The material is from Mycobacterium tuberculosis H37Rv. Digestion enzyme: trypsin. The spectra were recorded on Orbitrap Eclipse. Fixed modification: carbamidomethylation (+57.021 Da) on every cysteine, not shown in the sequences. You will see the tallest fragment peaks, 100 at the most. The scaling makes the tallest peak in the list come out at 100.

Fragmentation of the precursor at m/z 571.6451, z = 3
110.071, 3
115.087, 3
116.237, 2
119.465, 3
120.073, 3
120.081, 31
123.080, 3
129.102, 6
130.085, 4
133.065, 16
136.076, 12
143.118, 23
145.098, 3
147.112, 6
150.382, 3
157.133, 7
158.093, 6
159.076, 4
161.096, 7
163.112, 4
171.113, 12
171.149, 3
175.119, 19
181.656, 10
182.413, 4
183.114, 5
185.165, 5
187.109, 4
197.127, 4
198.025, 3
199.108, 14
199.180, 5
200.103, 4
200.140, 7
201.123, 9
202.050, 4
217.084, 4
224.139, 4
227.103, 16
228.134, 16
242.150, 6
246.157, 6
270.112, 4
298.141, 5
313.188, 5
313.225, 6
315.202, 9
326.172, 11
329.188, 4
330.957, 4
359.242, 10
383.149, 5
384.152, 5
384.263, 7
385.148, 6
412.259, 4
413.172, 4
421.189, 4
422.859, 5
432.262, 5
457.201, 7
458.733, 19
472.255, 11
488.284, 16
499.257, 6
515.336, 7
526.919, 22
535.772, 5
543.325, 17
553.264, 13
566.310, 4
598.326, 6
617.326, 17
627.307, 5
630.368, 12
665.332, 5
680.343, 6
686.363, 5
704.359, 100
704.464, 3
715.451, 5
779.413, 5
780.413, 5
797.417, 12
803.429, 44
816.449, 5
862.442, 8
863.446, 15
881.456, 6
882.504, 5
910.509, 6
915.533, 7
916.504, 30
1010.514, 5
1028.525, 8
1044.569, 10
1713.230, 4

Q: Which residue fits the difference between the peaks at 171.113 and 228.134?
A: Subtraction gives 57.021, which matches the residue mass of glycine (G) (57.021).

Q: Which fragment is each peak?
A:
- 175.119: y1
- 246.157: y2
- 359.242: y3
- 488.284: y4
- 617.326: y5
- 704.359: y6
- 803.429: y7
- 916.504: y8
- 1044.569: y9
- 171.113: b2
- 228.134: b3
- 412.259: b5
- 598.326: b7
- 797.417: b9
- 910.509: b10
- 158.093: y1-NH3
- 779.413: b9-H2O
- 143.118: a2
- 200.140: a3
- 384.263: a5
- 882.504: a10
- 242.150: internal GLA
- 313.188: internal AQL

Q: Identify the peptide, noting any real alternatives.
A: GLGLAADAQLVSEELAR (prob. 99%)

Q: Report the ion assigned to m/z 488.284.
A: The ion at m/z 488.284 is y4, corresponding to the last 4 residues (ELAR), charge 1+.

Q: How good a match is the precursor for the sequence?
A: Against the calculated m/z of 571.6441, the error is +1.8 ppm.